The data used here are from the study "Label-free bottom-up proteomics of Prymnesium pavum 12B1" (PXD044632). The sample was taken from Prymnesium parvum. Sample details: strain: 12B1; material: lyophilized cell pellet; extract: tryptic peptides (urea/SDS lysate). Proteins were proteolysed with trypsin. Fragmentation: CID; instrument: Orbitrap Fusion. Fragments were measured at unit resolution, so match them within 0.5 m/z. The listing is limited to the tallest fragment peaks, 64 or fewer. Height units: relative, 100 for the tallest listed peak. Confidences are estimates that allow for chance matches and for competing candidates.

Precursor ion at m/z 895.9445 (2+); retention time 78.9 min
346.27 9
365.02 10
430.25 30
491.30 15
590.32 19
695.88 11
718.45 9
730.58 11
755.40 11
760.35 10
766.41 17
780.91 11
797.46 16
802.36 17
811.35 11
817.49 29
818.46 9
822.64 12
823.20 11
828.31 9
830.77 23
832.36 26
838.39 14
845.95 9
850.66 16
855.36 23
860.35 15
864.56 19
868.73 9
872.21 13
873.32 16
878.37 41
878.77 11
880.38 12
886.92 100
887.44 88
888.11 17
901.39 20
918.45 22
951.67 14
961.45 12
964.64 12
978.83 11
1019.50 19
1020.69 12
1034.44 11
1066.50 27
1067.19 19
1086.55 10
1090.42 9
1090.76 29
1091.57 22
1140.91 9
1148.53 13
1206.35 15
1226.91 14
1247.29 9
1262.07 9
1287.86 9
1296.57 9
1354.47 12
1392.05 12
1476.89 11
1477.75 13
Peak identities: {"491.30": "y4", "590.32": "y5 +V", "760.35": "y7 +AV", "817.49": "y8 +G", "918.45": "y9 +T", "1019.50": "y10 +T", "1476.89": "y15", "873.32": "b8", "755.40": "b7-NH3", "855.36": "b8-H2O", "886.92": "precursor-H2O^2", "818.46": "y8 iso1", "1020.69": "y10 iso1"}
Rank 1: QWGTLDATTGAVVTDQK
Posterior probability: 99%
Next best: none close
Mods: none
Precursor mass error: -5.7 ppm
Bond coverage: 7 of 16
Protein's organism: Prymnesium parvum
Measured neutral mass: 1789.874 Da